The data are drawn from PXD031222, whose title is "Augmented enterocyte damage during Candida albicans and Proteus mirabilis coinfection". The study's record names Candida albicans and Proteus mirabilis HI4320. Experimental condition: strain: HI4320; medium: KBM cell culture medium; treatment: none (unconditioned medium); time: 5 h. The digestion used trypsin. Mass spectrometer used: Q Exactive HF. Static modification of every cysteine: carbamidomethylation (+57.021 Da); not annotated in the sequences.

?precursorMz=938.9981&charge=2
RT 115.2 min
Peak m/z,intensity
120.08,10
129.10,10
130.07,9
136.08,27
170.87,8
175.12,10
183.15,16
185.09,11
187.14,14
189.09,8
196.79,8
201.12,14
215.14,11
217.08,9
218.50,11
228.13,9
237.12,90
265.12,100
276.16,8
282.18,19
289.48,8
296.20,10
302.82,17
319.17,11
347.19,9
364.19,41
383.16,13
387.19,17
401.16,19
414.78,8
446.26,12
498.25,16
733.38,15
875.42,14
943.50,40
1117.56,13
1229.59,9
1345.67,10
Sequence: TYVVTLEQPIATDVAEK - high, 90%
PTMs: none | Chemical formula: C84H137N19O29 | Explained intensity: 66% | Cleavages seen: 6 of 16 | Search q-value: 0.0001 | Protein match: Pseudouridine synthase (rsuA, B4ET95) | Order taken from the database: T1-Y2, V4-Q8, P9-I10, A11-D13, A15-K17
Fragment annotation: 129.10 (y1-18) | 136.08 (immonium Y) | 187.14 (internal TL-28) | 189.09 (internal TD-28) | 201.12 (internal VT) | 215.14 (internal TL) | 217.08 (internal TD) | 237.12 (a2) | 265.12 (b2) | 282.18 (internal PIA) | 347.19 (y3) | 364.19 (b3) | 387.19 (internal ATDV) | 446.26 (y4) | 498.25 (internal PIATD) | 733.38 (y7) | 943.50 (y9)